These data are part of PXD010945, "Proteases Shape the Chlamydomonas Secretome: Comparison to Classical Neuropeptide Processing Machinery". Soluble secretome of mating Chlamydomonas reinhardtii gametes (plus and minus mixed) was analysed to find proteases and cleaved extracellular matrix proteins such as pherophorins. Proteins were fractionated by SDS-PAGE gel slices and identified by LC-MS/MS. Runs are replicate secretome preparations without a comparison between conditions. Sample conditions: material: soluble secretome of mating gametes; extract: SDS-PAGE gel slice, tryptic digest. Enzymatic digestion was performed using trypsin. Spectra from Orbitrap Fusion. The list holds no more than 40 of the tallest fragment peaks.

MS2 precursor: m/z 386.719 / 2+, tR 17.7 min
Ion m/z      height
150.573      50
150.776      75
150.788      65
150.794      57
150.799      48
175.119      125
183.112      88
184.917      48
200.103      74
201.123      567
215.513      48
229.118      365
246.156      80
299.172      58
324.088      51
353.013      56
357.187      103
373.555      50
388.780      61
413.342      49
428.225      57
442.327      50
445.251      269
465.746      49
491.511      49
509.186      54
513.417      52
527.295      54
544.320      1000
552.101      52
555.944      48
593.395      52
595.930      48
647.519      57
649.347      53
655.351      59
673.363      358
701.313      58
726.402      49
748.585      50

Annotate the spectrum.
175.119  y1
200.103  int AQ
201.123  a2
229.118  b2
246.156  y2
299.172  int VAQ
357.187  y3-NH3
428.225  y4-NH3
445.251  y4
527.295  y5-NH3
544.320  y5
655.351  y6-H2O
673.363  y6

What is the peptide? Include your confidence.
VEVAQAR [very strong, 98%]